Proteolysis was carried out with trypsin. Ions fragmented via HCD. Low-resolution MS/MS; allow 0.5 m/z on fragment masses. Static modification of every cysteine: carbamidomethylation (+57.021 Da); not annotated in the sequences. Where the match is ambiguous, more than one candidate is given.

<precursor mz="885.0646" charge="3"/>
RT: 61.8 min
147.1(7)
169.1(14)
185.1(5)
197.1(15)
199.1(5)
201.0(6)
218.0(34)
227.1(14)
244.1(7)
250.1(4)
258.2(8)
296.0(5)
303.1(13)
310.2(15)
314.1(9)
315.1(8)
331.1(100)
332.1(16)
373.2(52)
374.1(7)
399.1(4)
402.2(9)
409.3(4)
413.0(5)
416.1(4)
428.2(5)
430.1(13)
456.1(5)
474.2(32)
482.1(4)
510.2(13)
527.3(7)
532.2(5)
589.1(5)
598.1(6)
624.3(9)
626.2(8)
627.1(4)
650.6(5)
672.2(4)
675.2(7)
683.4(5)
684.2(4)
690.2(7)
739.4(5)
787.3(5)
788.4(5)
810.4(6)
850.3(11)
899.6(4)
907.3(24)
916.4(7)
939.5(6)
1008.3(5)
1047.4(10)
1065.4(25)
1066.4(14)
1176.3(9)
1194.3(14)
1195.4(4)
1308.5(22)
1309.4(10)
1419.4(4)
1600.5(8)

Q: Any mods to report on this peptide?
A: Negative.

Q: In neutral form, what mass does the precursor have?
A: Applying (m/z − 1.00728) × 3 yields 2652.172 Da.

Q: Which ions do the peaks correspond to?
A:
147.1: y1
373.2: y3
474.2: y4
589.1: y5
690.2: y6
850.3: y7
907.3: y8
1008.3: y9
1065.4: y10
1194.3: y11
1308.5: y12
1600.5: y14
218.0: b2
331.1: b3
430.1: b4
527.3: b5
626.2: b6
739.4: b7
810.4: b8
939.5: b9
258.2: y2-H2O
456.1: y4-H2O
672.2: y6-H2O
1047.4: y10-H2O
510.2: b5-NH3
303.1: a3
402.2: a4
314.1: b3-NH3 or b6(2+)
374.1: y3 isotope
1066.4: y10 isotope
1195.4: y11 isotope
1309.4: y12 isotope

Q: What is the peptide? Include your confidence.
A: CGLVPVLAENYENEGTGCTDTPEK (very high)

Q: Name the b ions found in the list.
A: b2, b3, b4, b5, b6, b7, b8 and b9.

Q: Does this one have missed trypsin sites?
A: Missed sites: 0.